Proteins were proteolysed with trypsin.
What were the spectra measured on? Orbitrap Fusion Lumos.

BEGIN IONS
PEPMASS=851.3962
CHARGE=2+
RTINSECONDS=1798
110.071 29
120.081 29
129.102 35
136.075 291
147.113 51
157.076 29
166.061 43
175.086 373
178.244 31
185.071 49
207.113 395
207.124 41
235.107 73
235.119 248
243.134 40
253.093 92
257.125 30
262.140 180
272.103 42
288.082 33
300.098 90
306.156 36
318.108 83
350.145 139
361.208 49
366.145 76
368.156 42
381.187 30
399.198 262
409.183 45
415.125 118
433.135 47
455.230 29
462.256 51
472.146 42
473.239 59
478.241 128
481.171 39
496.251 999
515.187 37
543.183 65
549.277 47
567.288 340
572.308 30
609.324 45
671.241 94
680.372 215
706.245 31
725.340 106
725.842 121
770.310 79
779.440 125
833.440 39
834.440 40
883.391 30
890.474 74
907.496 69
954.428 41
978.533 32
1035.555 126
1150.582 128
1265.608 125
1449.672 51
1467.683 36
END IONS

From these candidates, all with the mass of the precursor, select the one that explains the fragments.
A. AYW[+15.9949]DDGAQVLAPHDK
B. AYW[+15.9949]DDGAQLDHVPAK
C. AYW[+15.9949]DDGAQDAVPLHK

A

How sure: 90%
Marked peaks: 496.25 [y4] | 207.11 [a2] | 567.29 [y5] | 136.08 [Y immonium] | 399.20 [y3] | 235.12 [PH internal] | 680.37 [y6] | 262.14 [y2] | 350.15 [PHD internal] | 478.24 [y4-H2O] | 1150.58 [y11] | 1035.56 [y10] | 1265.61 [y12] | 779.44 [y7] | 725.84 [y13-H2O²⁺ 13C] | 725.34 [y13-H2O²⁺] | 253.09 [HD internal] | 318.11 [W[+15.9949]D internal] | 366.15 [YW[+15.9949] internal] | 890.47 [y8-NH3] | 235.11 [b2] | 907.50 [y8] | 147.11 [y1] | 1449.67 [y13-H2O] | 549.28 [y5-H2O] | 433.14 [W[+15.9949]DD internal] | 409.18 [a3] | 207.12 [PH-CO internal] | 481.17 [YW[+15.9949]D internal] | 1467.68 [y13] | 306.16 [APH internal] | 129.10 [y1-H2O] | 288.08 [DDG internal] | 978.53 [y9] | 706.25 [b6-H2O] | 257.13 [GAQ internal] | 381.19 [y3-H2O] | 110.07 [H immonium]